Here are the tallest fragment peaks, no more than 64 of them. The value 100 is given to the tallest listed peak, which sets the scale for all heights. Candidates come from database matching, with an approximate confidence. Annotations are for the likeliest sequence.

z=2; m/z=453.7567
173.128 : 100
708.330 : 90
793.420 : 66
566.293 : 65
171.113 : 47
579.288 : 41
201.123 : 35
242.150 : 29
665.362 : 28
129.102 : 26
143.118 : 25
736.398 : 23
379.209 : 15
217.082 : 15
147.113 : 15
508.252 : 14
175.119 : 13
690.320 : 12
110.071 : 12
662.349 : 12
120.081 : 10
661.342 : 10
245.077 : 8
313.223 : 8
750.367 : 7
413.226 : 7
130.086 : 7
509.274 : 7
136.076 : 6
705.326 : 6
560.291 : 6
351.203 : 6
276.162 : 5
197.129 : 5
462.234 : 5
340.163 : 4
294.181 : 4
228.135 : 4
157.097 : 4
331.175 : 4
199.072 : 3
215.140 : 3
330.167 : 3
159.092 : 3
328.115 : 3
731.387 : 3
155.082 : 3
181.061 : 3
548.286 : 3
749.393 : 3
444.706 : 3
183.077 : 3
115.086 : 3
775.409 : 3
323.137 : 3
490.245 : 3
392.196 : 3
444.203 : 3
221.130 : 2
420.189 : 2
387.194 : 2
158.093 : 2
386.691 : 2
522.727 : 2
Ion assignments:
* 120.081 = imm F
* 129.102 = y(1)-H2O
* 130.086 = y(1)-NH3
* 143.118 = a(2)
* 147.113 = y(1)
* 171.113 = b(2)
* 228.135 = int GAV
* 242.150 = b(3)
* 294.181 = y(2)
* 351.203 = y(3)
* 509.274 = y(5)
* 548.286 = y(6)-H2O
* 566.293 = y(6)
* 665.362 = y(7)
* 736.398 = y(8)
* 775.409 = y(9)-H2O
* 793.420 = y(9)
Match: LGAVGGTGFK, probability 0.99
Modifications: none
Molecular formula: C41H67N11O12
Calculated monoisotopic mass: 905.4971 Da
Bond coverage: 8 of 9
Observed mass: 905.499 Da
Stretches of unproven order: G6-T7
Looks chimeric with: SLEAEGFR, 2+, precursor 454.73. Ions: y(1) 175.119, b(2) 201.123, b(3) 330.167, y(3) 379.209, y(4) 508.252, y(5) 579.288, y(6) 708.330

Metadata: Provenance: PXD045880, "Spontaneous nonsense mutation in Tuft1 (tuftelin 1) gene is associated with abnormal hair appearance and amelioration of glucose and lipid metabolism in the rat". Sample species: Rattus norvegicus. Recorded for this sample: strain: BXH6 recombinant inbred; material: liver; genotype: Tuft1 nonsense mutant. Digestion enzyme: trypsin. Instrument: Orbitrap Exploris 480 (fragmentation by HCD).